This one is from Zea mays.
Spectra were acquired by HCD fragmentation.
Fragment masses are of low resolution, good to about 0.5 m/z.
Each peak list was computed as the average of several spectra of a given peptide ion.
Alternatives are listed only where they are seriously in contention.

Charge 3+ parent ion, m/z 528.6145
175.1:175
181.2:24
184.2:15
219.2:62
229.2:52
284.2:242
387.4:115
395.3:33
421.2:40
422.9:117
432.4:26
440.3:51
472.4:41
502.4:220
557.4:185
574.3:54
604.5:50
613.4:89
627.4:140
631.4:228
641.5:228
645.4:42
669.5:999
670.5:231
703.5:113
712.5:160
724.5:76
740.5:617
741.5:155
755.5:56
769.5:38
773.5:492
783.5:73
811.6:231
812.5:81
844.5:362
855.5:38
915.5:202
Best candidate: DRAAAALAAAAEFAHK
Confidence: fairly high, 90%
Could also be: none in contention
Mods: none | Formula: C69H110N22O21 | Theoretical neutral mass: 1582.8216 Da | Explained intensity: 78% | Backbone bonds with an ion: 6 of 15
Assignments:
175.1:175 (unassigned)
181.2:24 (unassigned)
184.2:15 (unassigned)
219.2:62 (unassigned)
229.2:52 (unassigned)
284.2:242 (y2)
387.4:115 (y7²⁺)
395.3:33 (unassigned)
421.2:40 (unassigned)
422.9:117 (y8²⁺)
432.4:26 (unassigned)
440.3:51 (unassigned)
472.4:41 (unassigned)
502.4:220 (y4)
557.4:185 (unassigned)
574.3:54 (unassigned)
604.5:50 (unassigned)
613.4:89 (y5-H2O)
627.4:140 (unassigned)
631.4:228 (y5)
641.5:228 (a7)
645.4:42 (unassigned)
669.5:999 (b7)
670.5:231 (b7 13C)
703.5:113 (unassigned)
712.5:160 (a8)
724.5:76 (unassigned)
740.5:617 (b8)
741.5:155 (b8 13C)
755.5:56 (y7-H2O)
769.5:38 (unassigned)
773.5:492 (y7)
783.5:73 (unassigned)
811.6:231 (b9)
812.5:81 (b9 13C)
844.5:362 (y8)
855.5:38 (unassigned)
915.5:202 (y9)